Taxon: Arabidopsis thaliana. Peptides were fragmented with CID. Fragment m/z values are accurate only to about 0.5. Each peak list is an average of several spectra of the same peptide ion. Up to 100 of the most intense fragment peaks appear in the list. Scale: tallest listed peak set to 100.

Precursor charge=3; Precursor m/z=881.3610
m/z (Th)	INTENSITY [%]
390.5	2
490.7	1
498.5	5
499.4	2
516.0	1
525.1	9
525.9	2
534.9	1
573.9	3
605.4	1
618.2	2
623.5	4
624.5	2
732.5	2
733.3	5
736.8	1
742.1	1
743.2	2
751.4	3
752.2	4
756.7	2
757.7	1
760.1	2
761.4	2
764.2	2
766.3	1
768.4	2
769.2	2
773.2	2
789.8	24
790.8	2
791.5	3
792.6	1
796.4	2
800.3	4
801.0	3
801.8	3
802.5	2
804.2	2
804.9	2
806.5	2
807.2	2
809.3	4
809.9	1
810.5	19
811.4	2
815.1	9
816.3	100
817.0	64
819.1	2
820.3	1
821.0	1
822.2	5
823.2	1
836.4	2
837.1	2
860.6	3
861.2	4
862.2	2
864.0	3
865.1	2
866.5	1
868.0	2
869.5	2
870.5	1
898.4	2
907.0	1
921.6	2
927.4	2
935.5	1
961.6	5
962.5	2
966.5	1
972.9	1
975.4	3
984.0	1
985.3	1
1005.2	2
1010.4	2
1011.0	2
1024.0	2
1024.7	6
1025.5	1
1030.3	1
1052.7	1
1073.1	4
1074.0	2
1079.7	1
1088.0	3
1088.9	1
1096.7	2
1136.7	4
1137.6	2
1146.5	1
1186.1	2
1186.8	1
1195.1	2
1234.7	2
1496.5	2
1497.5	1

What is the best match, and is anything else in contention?
(me2)-RSPEPHDS(ph)S(ph)EADS(ph)AEK(me2)PTHIR
Estimated confidence: fairly high, 85%
Alternative assignments: (me2)-RS(ph)PEPHDS(ph)SEADS(ph)AEK(me2)PTHIR - very low, 10%
The site of the modification is ambiguous.

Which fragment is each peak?
525.1 [y9-H3PO4^2+]; 573.9 [y9^2+]; 623.5 [y5]; 624.5 [y5 isotope]; 815.1 [y13^2+]; 819.1 [b14-H3PO4^2+]; 975.4 [y16-H3PO4^2+]; 1073.1 [y17^2+]; 1496.5 [b12]; 1497.5 [b12 isotope]

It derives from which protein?
Protein BTR1 (BTR1, Q9LZ82), residues 18 to 38.

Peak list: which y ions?
y5, y9, y13 and y17.